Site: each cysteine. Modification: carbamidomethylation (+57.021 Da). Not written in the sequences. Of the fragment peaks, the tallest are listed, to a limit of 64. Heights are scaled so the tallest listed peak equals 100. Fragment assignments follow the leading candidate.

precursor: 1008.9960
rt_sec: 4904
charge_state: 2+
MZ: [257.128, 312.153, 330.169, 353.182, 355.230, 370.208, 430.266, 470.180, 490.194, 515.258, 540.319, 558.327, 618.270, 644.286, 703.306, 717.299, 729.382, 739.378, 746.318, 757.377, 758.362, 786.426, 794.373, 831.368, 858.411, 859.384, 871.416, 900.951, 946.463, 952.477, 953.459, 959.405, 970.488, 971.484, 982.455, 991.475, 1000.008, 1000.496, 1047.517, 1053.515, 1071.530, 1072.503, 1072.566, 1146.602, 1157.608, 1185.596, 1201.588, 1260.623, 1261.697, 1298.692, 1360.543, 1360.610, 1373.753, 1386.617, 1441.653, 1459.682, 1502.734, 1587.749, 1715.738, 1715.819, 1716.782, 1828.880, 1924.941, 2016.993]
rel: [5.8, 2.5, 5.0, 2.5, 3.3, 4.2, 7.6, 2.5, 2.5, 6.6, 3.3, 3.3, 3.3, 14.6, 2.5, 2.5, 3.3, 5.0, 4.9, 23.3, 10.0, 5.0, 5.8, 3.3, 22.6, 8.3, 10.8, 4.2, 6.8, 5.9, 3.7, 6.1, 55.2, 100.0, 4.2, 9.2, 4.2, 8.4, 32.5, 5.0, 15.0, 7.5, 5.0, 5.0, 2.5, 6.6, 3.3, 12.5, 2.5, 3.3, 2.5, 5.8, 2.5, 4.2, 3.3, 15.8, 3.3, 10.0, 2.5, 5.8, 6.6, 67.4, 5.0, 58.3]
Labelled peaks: 430.266 y4, 558.327 y5, 786.426 y7, 946.463 y8, 1047.517 y9, 1146.602 y10, 1260.623 y11, 1502.734 y13, 330.169 b3, 644.286 b6, 757.377 b7, 871.416 b8, 970.488 b9, 1071.530 b10, 1360.610 b12, 1459.682 b13, 1587.749 b14, 1715.819 b15, 1828.880 b16, 312.153 b3-H2O, 952.477 b9-H2O, 953.459 b9-NH3, 1053.515 b10-H2O, 1441.653 b13-H2O, 1924.941 b17-NH3, 729.382 a7, 1000.008 precursor-H2O++, 1000.496 precursor-NH3++, 2016.993 precursor, 370.208 int QQL
Top hit: DTLGQEINVTCEVQQLLG (confidence 0.99)
PTMs: only the fixed ones
Precursor mass error: -2.9 ppm
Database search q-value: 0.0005
Protein match: ATP synthase subunit beta, chloroplastic (atpB, P19366)
Organism: Arabidopsis thaliana
Observed mass: 2015.977 Da
Cleavage: one end was not made by the enzyme

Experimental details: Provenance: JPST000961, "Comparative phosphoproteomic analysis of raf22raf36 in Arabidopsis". Sample origin: Arabidopsis thaliana. The enzyme used for digestion was trypsin. Acquisition was done on TripleTOF 5600.